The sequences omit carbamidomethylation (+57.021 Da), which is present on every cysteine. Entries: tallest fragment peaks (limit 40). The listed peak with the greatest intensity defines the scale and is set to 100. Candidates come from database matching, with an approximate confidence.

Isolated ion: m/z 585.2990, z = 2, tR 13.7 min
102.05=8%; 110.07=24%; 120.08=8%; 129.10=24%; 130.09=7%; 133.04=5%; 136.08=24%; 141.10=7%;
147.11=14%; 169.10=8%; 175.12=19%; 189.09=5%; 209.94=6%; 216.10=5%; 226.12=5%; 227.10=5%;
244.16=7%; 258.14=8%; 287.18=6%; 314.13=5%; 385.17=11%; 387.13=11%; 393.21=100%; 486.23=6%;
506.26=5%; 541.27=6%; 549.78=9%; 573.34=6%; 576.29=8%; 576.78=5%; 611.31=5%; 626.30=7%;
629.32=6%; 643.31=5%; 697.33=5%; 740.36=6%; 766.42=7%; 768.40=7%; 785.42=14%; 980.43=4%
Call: APTDPDEIRR
Confidence: fairly high, 95%
Modifications: none
Formula: C48H80N16O18
Monoisotopic mass: 1168.5836 Da
Error: -0.2 ppm
Share of listed intensity explained: 49%
Cleavages seen: 5 of 9
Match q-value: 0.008
Order taken from the database: T3-D4, P5-D6, E7-R9
Peak labels: 102.05 -> imm(E); 141.10 -> a2; 169.10 -> b2; 175.12 -> y1; 314.13 -> int. PTD; 385.17 -> b4; 393.21 -> y6++; 549.78 -> y9++; 573.34 -> y4; 576.29 -> parent-H2O++; 576.78 -> parent-NH3++; 611.31 -> int. PDEIR; 768.40 -> y6-NH3; 785.42 -> y6

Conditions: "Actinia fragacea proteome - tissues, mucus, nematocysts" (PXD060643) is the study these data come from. The sample was obtained from Actinia fragacea. Protease used: trypsin. Acquisition details: instrument Q Exactive HF, fragmentation HCD.